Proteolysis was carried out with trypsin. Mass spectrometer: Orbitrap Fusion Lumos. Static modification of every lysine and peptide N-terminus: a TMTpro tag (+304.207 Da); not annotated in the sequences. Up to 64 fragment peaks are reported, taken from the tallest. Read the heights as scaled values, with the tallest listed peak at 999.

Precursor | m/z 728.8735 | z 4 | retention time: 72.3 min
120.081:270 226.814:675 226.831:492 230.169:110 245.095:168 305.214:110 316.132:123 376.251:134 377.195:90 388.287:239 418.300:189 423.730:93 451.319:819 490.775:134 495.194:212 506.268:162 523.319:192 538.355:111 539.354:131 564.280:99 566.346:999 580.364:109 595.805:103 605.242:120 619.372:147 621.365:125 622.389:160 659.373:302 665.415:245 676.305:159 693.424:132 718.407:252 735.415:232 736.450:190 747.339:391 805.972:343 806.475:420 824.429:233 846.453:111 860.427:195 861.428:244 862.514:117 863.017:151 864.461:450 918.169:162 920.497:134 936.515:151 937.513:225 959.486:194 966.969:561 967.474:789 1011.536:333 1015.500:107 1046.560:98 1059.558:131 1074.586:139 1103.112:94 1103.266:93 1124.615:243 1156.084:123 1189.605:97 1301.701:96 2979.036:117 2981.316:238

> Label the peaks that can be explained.
451.319 -> y1, 566.346 -> y2, 665.415 -> y3, 736.450 -> y4, 490.775 -> y6(2+), 418.300 -> b1, 735.415 -> b4, 864.461 -> b5, 1011.536 -> b6, 1124.615 -> b7, 966.969 -> b13(2+), 1015.500 -> b14(2+), 846.453 -> b5-18, 316.132 -> internal-PM(ox)A, 495.194 -> internal-HNQD, 120.081 -> immonium F, 305.214 -> tag ion, 967.474 -> b13(2+) M+1

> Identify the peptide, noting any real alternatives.
ITESEFLWQHNQDPM(ox)AVDK - 99%
Probably co-isolated: AFVAGADIKEIHDLDEEK, 4+, precursor 728.91. Ions: 523.319 -> b2, 580.364 -> y2, 622.389 -> b3, 693.424 -> b4, 824.429 -> y4, 936.515 -> b7, 937.513 -> y5, 1189.605 -> y7